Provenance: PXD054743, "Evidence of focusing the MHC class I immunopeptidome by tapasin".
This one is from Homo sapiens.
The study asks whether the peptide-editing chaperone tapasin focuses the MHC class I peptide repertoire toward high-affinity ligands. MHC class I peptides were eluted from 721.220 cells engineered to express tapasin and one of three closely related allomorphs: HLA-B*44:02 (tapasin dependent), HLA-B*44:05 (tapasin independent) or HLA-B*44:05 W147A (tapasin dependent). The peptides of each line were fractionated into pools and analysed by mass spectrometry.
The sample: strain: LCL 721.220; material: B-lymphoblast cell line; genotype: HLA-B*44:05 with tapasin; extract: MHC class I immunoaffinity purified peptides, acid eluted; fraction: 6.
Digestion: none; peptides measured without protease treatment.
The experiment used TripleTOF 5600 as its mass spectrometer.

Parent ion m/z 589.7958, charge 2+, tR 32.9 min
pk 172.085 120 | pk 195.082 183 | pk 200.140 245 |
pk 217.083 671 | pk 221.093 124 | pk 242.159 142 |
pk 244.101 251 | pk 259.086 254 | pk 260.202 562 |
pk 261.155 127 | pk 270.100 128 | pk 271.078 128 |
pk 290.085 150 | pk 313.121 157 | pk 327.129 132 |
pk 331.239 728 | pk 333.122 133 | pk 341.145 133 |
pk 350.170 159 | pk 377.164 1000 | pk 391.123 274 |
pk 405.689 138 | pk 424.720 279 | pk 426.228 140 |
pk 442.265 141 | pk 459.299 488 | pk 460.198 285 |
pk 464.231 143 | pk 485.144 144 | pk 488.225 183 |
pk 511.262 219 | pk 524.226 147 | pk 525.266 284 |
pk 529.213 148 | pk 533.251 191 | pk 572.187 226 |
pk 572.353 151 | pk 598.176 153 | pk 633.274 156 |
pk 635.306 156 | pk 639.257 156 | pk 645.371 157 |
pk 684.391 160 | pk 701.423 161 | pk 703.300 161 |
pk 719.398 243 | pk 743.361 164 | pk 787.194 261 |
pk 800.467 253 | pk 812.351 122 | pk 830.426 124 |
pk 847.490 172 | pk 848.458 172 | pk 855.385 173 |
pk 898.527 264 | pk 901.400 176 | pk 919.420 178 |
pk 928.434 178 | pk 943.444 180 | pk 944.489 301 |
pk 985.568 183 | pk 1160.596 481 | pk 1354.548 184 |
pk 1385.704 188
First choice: SENEM[Oxidation]LQAKL
Confidence: 0.99
Chemical formula: C48H83N13O19S
Monoisotopic mass: 1177.5649 Da
Precursor error: +10.3 ppm
Intensity explained: 24%
Bond coverage: 6 of 9
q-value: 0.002
Protein's organism: Homo sapiens
Measured neutral mass: 1177.577 Da
Assigned peaks:
pk 172.085 120 [?] | pk 195.082 183 [?] | pk 200.140 245 [?] |
pk 217.083 671 [b(2)] | pk 221.093 124 [?] | pk 242.159 142 [?] |
pk 244.101 251 [?] | pk 259.086 254 [?] | pk 260.202 562 [y(2)] |
pk 261.155 127 [?] | pk 270.100 128 [?] | pk 271.078 128 [?] |
pk 290.085 150 [?] | pk 313.121 157 [b(3)-18] | pk 327.129 132 [?] |
pk 331.239 728 [y(3)] | pk 333.122 133 [?] | pk 341.145 133 [?] |
pk 350.170 159 [?] | pk 377.164 1000 [?] | pk 391.123 274 [?] |
pk 405.689 138 [?] | pk 424.720 279 [?] | pk 426.228 140 [?] |
pk 442.265 141 [y(4)-17] | pk 459.299 488 [y(4)] | pk 460.198 285 [?] |
pk 464.231 143 [?] | pk 485.144 144 [?] | pk 488.225 183 [?] |
pk 511.262 219 [?] | pk 524.226 147 [?] | pk 525.266 284 [?] |
pk 529.213 148 [?] | pk 533.251 191 [?] | pk 572.187 226 [?] |
pk 572.353 151 [?] | pk 598.176 153 [?] | pk 633.274 156 [?] |
pk 635.306 156 [?] | pk 639.257 156 [?] | pk 645.371 157 [?] |
pk 684.391 160 [?] | pk 701.423 161 [?] | pk 703.300 161 [?] |
pk 719.398 243 [y(6)] | pk 743.361 164 [?] | pk 787.194 261 [?] |
pk 800.467 253 [?] | pk 812.351 122 [?] | pk 830.426 124 [?] |
pk 847.490 172 [?] | pk 848.458 172 [y(7)] | pk 855.385 173 [?] |
pk 898.527 264 [?] | pk 901.400 176 [?] | pk 919.420 178 [?] |
pk 928.434 178 [?] | pk 943.444 180 [?] | pk 944.489 301 [y(8)-18] |
pk 985.568 183 [?] | pk 1160.596 481 [?] | pk 1354.548 184 [?] |
pk 1385.704 188 [?]